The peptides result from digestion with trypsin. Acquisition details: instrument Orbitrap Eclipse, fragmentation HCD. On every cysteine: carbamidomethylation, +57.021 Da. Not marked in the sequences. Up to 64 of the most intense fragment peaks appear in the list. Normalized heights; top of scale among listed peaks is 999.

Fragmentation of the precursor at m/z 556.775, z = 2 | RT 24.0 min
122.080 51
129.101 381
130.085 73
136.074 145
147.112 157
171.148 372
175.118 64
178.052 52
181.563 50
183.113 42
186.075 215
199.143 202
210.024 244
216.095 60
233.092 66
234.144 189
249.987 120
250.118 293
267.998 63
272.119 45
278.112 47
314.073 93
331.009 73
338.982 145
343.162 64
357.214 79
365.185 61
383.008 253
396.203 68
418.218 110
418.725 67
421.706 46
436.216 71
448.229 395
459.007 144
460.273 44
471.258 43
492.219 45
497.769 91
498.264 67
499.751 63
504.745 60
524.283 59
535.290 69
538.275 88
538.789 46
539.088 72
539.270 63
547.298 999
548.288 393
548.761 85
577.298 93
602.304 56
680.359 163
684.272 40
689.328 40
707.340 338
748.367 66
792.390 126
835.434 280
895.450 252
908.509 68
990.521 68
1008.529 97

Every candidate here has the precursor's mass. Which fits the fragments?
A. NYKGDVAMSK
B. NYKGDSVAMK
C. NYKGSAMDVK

The answer is NYKGDVAMSK, option A. b and y ions with a match: 11 for A, 7 for B and 6 for C.

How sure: near certain
Fragment assignments: 147.112 -> y1, 234.144 -> y2, 365.185 -> y3, 436.216 -> y4, 535.290 -> y5, 707.340 -> y7, 835.434 -> y8, 418.218 -> y8++, 499.751 -> y9++, 278.112 -> b2, 748.367 -> b7, 129.101 -> y1-H2O, 130.085 -> y1-NH3, 689.328 -> y7-H2O, 250.118 -> a2, 343.162 -> int. GDVA, 136.074 -> Y immonium